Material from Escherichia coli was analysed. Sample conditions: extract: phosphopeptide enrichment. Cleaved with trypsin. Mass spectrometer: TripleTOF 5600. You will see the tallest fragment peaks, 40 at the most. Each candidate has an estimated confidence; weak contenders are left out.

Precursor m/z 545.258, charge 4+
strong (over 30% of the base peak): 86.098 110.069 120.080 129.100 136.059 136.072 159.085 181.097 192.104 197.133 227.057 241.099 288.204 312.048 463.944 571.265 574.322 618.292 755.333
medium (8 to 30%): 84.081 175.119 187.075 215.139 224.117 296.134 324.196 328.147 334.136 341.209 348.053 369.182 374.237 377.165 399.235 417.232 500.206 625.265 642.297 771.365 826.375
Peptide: ELVGEENFYTGIAHGEQER
Reliability: probable
Modified residues: none; Monoisotopic mass: 2177.0025 Da; Share of listed intensity explained: 29%; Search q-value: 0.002; Protein: NADH-quinone oxidoreductase subunit G (nuoG, Q8XCX2); Species: Escherichia coli; Neutral mass: 2177.003 Da
Fragment matches:
ion	m/z
imm. L/I	86.098
imm. H	110.069
imm. F	120.080
y1	175.119
a2	215.139
b3-H2O	324.196
y5	618.292
y6	755.333
b7	771.365
y7	826.375